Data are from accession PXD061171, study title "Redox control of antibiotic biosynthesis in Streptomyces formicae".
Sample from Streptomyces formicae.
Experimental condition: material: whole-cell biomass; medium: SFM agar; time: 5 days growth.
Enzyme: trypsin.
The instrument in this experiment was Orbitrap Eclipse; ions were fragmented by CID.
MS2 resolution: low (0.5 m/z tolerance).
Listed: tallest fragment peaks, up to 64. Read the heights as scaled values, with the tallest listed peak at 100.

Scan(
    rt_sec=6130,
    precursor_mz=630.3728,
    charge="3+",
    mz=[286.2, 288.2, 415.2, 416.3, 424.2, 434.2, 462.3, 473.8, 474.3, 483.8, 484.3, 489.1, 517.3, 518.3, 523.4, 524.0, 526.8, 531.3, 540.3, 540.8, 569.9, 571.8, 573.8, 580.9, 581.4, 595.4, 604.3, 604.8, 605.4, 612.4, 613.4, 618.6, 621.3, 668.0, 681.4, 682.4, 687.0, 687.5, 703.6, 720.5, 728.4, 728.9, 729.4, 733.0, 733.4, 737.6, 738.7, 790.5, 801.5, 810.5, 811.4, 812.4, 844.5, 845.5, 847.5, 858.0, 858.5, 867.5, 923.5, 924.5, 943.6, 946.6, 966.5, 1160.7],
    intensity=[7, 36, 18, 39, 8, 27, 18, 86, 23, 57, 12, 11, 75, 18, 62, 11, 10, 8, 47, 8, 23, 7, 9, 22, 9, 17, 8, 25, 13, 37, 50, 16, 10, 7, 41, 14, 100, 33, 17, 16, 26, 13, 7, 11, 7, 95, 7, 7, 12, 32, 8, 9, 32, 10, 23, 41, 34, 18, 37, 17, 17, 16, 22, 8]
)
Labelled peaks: y2 (288.2), y3 (416.3), y4 (517.3), y7 (844.5), y8 (943.6), b3 (604.3), b4 (703.6), b5 (790.5), b6 (847.5), b7 (946.6), b7^2 (473.8), b8^2 (523.4), b9 (1160.7), b9^2 (580.9), b11^2 (687.0), b12^2 (737.6), b13^2 (801.5), b14^2 (858.0), y5-NH3 (613.4), b9-H2O^2 (571.8), b10-H2O^2 (621.3), b12-H2O^2 (728.4), y4+i (518.3), y7+i (845.5)
Best candidate: [TMTpro]-VAEVSGVVDVLTQLR (almost certain, 99%)
Elemental formula: C77[13C]7H146N20[15N]2O26
Intensity explained: 52%
Cleavages seen: 11 of 14
From protein: Ester cyclase (KY5_4159c, A0A291QCF6)
Organism: Streptomyces formicae